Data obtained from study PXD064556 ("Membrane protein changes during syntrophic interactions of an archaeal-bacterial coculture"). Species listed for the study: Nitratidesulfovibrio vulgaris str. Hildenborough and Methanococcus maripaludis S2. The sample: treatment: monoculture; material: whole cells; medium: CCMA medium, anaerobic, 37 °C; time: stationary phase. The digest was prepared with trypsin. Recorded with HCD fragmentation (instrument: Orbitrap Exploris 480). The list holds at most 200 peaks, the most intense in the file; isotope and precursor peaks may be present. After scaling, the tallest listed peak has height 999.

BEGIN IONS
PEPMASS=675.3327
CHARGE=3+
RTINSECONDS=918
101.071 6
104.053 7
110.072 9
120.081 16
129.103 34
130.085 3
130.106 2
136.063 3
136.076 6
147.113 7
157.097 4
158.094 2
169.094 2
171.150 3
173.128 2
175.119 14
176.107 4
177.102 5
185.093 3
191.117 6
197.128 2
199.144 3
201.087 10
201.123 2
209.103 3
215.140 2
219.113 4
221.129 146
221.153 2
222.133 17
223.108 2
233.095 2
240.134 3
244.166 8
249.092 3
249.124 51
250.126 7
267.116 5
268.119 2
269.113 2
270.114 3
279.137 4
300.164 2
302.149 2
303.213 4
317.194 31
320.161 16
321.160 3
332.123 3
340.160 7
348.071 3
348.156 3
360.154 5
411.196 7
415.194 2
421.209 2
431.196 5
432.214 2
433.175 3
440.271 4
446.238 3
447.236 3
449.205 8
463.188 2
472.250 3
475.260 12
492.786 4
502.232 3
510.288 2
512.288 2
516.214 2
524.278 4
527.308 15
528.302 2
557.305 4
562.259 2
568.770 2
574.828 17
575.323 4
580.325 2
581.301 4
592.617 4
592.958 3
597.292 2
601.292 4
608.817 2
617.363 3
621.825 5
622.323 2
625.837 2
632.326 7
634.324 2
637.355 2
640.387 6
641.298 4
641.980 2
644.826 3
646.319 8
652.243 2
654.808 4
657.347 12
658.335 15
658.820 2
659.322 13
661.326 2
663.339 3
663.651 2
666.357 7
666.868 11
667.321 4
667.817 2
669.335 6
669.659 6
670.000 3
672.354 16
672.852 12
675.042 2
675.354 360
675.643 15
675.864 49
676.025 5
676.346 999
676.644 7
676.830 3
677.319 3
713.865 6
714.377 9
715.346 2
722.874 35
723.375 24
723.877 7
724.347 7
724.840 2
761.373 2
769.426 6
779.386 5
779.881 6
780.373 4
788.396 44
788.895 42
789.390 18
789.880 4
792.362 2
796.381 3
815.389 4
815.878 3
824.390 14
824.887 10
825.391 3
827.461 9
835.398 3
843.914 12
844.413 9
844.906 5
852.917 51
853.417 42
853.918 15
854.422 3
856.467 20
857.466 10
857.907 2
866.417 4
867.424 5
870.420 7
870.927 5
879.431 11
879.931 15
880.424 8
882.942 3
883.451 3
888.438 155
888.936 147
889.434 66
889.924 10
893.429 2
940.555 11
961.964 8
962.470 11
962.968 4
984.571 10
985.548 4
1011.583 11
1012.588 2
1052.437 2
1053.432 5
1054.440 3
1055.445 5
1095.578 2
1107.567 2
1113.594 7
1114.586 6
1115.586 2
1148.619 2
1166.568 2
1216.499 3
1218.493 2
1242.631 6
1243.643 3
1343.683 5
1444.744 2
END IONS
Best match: TFAEMTTEEKSEISHRK
ID confidence: 0.99
Modifications: none
Explained intensity: 39%
Bonds covered: 16 of 16
Protein match: dITP/XTP pyrophosphatase (MMP0214, Q6M0Q5)
Position in protein: 154-170
Taxon: Methanococcus maripaludis
Precursor neutral mass: 2022.976 Da
Assignments:
y15²⁺: 888.438
y15²⁺ isotope: 888.936
a2: 221.129
y15²⁺ 2nd isotope: 889.434
b2: 249.124
y14²⁺: 852.917
y13²⁺: 788.396
y13²⁺ isotope: 788.895
y14²⁺ isotope: 853.417
y12²⁺: 722.874
y1-H2O: 129.103
y12²⁺ isotope: 723.375
y7: 856.467
y13²⁺ 2nd isotope: 789.390
a2 isotope: 222.133
y11²⁺: 672.354
imm(F): 120.081
b3: 320.161
y15-NH3²⁺: 879.931
y14²⁺ 2nd isotope: 853.918
y4: 527.308
y11²⁺ isotope: 672.852
y14-H2O²⁺: 843.914
y15-H2O²⁺: 879.431
y16²⁺ isotope: 962.470
int(AE): 201.087
y8: 984.571
y7 isotope: 857.466
y14-H2O²⁺ isotope: 844.413
imm(H): 110.072
y16²⁺: 961.964
b4: 449.205
y12²⁺ 2nd isotope: 723.877
y9: 1113.594
y1: 147.113
imm(M): 104.053
b2 isotope: 250.126
y6: 769.426
y13-NH3²⁺: 779.881
y5: 640.387
parent-H2O³⁺: 669.335
parent-NH3³⁺: 669.659
y10: 1242.631
y12-H2O²⁺: 713.865
int(FA-CO): 191.117
b4-H2O: 431.196
y13-H2O²⁺: 779.386
y11: 1343.683
y10²⁺: 621.825
y9²⁺: 557.305
int(FA): 219.113
y16²⁺ 2nd isotope: 962.968
y2: 303.213
y3: 440.271
y8²⁺: 492.786
int(FAE): 348.156
y10 isotope: 1243.643
int(AEMT): 433.175
y1-NH3: 130.085
y11-H2O²⁺: 663.339
parent-NH3³⁺ isotope: 670.000
y14²⁺ 3rd isotope: 854.422
int(MT): 233.095
y12: 1444.744
int(IS-CO): 173.128
y10²⁺ isotope: 622.323
y9-H2O: 1095.578
int(EMTT): 463.188
a4: 421.209
y1-H2O isotope: 130.106
int(IS): 201.123
b3-H2O: 302.149
y4-NH3: 510.288